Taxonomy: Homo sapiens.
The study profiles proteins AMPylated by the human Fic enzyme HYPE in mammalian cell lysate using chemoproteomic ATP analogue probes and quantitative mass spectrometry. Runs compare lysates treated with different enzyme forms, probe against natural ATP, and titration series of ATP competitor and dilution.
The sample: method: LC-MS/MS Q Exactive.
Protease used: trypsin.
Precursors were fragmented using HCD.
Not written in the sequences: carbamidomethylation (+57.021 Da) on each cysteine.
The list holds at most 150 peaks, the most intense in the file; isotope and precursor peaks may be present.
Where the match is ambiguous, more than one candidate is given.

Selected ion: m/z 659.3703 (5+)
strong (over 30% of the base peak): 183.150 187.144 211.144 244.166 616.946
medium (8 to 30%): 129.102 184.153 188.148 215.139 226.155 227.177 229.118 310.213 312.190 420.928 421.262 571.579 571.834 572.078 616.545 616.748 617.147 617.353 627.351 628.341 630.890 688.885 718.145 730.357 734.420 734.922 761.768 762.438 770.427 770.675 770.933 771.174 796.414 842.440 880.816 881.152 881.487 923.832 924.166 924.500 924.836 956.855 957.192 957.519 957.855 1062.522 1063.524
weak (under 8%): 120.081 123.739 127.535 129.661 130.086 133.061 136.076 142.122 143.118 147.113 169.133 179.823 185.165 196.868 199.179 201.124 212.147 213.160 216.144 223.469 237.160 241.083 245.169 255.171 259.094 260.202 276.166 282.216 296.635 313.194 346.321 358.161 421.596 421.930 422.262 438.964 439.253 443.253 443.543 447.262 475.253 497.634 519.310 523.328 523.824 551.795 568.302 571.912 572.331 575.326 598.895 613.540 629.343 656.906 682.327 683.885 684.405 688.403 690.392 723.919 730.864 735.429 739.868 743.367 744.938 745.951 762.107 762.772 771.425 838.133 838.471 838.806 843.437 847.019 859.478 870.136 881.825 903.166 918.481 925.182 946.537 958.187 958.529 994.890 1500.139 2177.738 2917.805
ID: TLPLVEEIDQRYFSIIDSKVKKVM(+15.99)SIPK (confidence 90%)
Modified residues: oxidation on M24; Elemental formula: C150H250N36O44S; Monoisotopic mass: 3291.8152 Da; Source protein: Protein adenylyltransferase FICD (FICD, Q9BVA6); Neutral mass: 3291.815 Da; Residues the ladder does not order: T1-L2, E7-D9, Q10-I15, S18-K19, V20-K22, V23-I26
Peak labels: y1 at 147.113; y2 at 244.166; y6 at 690.392; y9++ at 523.328; y11++ at 630.890; y11+++ at 420.928; y12++ at 688.403; y13++ at 744.938; y19+++ at 761.768; y22+++ at 880.816; y23+++ at 923.832; y24+++ at 956.855; y26^5 at 616.545; b2 at 215.139; b3 at 312.190; y1-H2O at 129.102; y1-NH3 at 130.086; y2-H2O at 226.155; a2 at 187.144; int. PLV at 310.213; int. VEE at 358.161; int. PLVE at 439.253; imm F at 120.081; imm Y at 136.076; a2 isotope at 188.148; b2 isotope at 216.144; y2 isotope at 245.169; b3 isotope at 313.194; y11+++ isotope at 421.262; y11+++ 2nd isotope at 421.596; y11+++ 3rd isotope at 421.930; y26^5 isotope at 616.748; y26^5 2nd isotope at 616.946; y26^5 3rd isotope at 617.147; y19+++ isotope at 762.107; y19+++ 2nd isotope at 762.438; y19+++ 3rd isotope at 762.772; y22+++ isotope at 881.152; y22+++ 2nd isotope at 881.487; y22+++ 3rd isotope at 881.825; y23+++ isotope at 924.166; y23+++ 2nd isotope at 924.500; y23+++ 3rd isotope at 924.836; y24+++ isotope at 957.192; y24+++ 2nd isotope at 957.519; y24+++ 3rd isotope at 957.855